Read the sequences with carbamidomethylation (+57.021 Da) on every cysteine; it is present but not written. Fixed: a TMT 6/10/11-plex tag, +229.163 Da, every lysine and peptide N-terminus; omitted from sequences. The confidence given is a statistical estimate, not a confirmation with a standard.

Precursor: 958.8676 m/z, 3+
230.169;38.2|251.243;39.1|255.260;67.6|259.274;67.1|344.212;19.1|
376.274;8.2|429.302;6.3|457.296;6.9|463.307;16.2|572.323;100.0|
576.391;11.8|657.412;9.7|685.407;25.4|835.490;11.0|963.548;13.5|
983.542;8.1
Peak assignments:
572.323 → b3
230.169 → whole tag
685.407 → b4
344.212 → b1
463.307 → y2
963.548 → y6
576.391 → y3
835.490 → y5
657.412 → a4
376.274 → y1
983.542 → b7
457.296 → b2
429.302 → a2
Sequences that fit:
#1 NIDIPSNVDEDKLQCVLSK - 0.99
Mods: only the fixed ones
Monoisotopic mass: 2873.5777 Da
Mass error: +1.1 ppm
Matched intensity: 61%
Organism: Mytilus galloprovincialis

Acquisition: Sample from Mytilus galloprovincialis. Sample details: run type: fraction series; material: gills; mixed conditions: control, solvent control (acetone) and TDCPP 10 µg/L at 7 and 28 days; extract: high pH reversed-phase peptide fraction; fraction: fraction 5. The sample was digested using trypsin. What were the spectra measured on? LTQ Orbitrap Elite.